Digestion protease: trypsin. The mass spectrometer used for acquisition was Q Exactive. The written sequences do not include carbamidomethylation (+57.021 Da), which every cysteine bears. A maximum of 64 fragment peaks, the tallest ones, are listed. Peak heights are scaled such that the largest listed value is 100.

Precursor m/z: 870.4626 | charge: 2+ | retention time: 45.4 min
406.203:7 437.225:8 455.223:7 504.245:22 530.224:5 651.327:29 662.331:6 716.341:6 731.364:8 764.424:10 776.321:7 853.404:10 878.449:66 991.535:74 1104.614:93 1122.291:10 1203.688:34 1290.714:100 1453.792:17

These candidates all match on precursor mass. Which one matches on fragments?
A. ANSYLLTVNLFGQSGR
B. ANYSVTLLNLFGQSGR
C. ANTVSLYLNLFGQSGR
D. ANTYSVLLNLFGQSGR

D fits best. The matched b and y ions number 3 for A, 5 for B, 5 for C and 8 for D.

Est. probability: 99%
Peak identities: 504.25 y(5); 651.33 y(6); 878.45 y(8); 991.54 y(9); 1104.61 y(10); 1203.69 y(11); 1290.71 y(12); 1453.79 y(13); 731.36 b(7)-H2O